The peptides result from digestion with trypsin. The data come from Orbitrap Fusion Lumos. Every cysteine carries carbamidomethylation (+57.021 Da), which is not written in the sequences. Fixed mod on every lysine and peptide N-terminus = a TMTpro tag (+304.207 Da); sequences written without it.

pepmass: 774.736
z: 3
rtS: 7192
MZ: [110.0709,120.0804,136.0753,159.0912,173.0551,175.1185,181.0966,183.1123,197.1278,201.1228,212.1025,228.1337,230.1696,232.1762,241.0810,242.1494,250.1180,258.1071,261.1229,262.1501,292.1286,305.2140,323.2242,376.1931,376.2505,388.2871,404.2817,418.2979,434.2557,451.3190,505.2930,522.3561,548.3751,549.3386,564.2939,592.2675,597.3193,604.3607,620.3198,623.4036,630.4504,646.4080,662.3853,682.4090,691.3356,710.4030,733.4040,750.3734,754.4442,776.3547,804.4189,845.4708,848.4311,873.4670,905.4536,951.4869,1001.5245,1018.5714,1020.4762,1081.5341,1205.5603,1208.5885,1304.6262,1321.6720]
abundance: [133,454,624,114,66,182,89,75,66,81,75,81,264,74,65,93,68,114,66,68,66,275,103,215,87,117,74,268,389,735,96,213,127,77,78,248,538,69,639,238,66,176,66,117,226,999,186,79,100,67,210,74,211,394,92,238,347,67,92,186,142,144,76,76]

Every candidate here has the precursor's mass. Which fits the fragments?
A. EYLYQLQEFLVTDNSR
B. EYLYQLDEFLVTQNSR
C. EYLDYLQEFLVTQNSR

EYLYQLQEFLVTDNSR, labeled A.

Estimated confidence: 0.99
Ion assignments: y1 +R 175.1185 | y2 +S 262.1501 | y3 +N 376.1931 | y5 +TD 592.2675 | y6 +V 691.3356 | y7 +L 804.4189 | y8 +F 951.4869 | y10 +QE 1208.5885 | y11 +L 1321.6720 | b1 +E 434.2557 | b2 +Y 597.3193 | b3 +L 710.4030 | b4 +Y 873.4670 | b5 +Q 1001.5245 | a3 682.4090 | a4 845.4708 | internal VT-H2O 183.1123 | internal VT 201.1228 | internal QL 242.1494 | internal QE 258.1071 | internal YQ 292.1286 | Imm-F 120.0804 | Imm-Y 136.0753 | intact tag 305.2140